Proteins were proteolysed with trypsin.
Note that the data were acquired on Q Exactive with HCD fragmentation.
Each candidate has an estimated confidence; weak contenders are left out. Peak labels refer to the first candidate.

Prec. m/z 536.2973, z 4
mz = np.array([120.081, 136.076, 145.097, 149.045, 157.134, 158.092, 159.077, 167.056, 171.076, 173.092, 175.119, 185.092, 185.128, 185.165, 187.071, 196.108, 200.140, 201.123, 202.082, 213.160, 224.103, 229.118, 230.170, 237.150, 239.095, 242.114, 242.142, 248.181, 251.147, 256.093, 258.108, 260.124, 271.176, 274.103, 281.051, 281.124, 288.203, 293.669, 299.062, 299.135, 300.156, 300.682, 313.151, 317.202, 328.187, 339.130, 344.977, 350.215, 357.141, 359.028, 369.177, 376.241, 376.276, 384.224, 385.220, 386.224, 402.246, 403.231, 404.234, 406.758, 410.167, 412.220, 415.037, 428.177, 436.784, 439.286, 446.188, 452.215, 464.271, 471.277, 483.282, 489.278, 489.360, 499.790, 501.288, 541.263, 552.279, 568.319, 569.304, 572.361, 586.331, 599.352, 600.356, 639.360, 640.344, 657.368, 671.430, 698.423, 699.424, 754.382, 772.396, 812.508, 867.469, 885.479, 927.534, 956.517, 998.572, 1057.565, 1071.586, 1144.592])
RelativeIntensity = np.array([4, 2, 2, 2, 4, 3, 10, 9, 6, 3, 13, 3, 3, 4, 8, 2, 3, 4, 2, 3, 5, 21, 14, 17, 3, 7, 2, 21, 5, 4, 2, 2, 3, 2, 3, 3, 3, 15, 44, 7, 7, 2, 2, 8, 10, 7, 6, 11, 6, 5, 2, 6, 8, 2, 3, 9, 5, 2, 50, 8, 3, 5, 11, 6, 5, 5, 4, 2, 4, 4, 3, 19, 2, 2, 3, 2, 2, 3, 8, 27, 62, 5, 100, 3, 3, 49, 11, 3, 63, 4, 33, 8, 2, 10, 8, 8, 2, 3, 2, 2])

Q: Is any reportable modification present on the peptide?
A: Yep: a TMT 6/10/11-plex tag on the N-terminus.

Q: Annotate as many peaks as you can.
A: TA-CO internal (145.097) | AI-CO internal (157.134) | y1-NH3 (158.092) | AS internal (159.077) | TA internal (173.092) | y1 (175.119) | SP internal (185.092) | AI internal (185.128) | VI-CO internal (185.165) | DA internal (187.071) | ID-CO internal (201.123) | SN internal (202.082) | VI internal (213.160) | ID internal (229.118) | tag ion (230.170) | AST-H2O internal (242.114) | DAS-H2O internal (256.093) | AST internal (260.124) | y2-NH3 (271.176) | DAS internal (274.103) | PSN-H2O internal (281.124) | y2 (288.203) | y5++ (293.669) | PSN internal (299.135) | IDA internal (300.156) | b1 (317.202) | VID internal (328.187) | a2 (376.241) | y3-NH3 (385.220) | b2-H2O (386.224) | y3 (402.246) | b2 (404.234) | PSNL internal (412.220) | b3-H2O (483.282) | y4 (489.278) | b3 (501.288) | y5-H2O (568.319) | y5-NH3 (569.304) | a4 (572.361) | y5 (586.331) | b4 (600.356) | y6-H2O (639.360) | y6-NH3 (640.344) | y6 (657.368) | a5 (671.430) | b5 (699.424) | y7-H2O (754.382) | y7 (772.396) | b6 (812.508) | y8-H2O (867.469) | y8 (885.479) | b7 (927.534) | y9 (956.517) | b8 (998.572) | y10 (1057.565) | precursor++ (1071.586) | y11 (1144.592)

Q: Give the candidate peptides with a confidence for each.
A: [+229.1629]-SSPVVIDASTAIDAPSNLR, 0.99

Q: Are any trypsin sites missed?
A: None.